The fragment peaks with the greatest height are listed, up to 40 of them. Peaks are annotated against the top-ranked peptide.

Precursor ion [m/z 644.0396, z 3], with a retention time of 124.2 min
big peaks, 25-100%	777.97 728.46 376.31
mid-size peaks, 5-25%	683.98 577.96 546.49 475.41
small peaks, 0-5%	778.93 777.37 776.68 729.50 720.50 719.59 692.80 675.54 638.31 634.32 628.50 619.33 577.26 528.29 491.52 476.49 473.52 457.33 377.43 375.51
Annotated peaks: y(1) +K(tmt) 376.31 | y(2) +V 475.41 | y(3) +A 546.49 | b(8)++ 577.96 | b(9)++ +T 628.50 | b(11)++ +EA 728.46 | b(12)++ +V 777.97 | b(10)-H2O++ 683.98 | precursor-H2O+++ 638.31 | y(1) M+1 377.43 | y(2) M+1 476.49
Proposed peptides:
- (tmt)-IC(cam)PVDQLVTEAVK(tmt) (prob. 90%)
Mods: a TMT 6/10/11-plex tag on the N-terminus, carbamidomethylation on C2 and a TMT 6/10/11-plex tag on K13; Elemental formula: C80[13C]8H150N18[15N]2O25S; Calculated monoisotopic mass: 1929.1011 Da; Error: -2.1 ppm; Matched intensity: 89%; Cleavages seen: 5 of 12; Residues the ladder does not order: I1-V8

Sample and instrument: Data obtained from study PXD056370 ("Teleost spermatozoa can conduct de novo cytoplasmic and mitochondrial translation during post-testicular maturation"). Biological source: Sparus aurata. The proteins had been digested by trypsin. Ions fragmented via CID. MS2 resolution: low (0.5 m/z tolerance).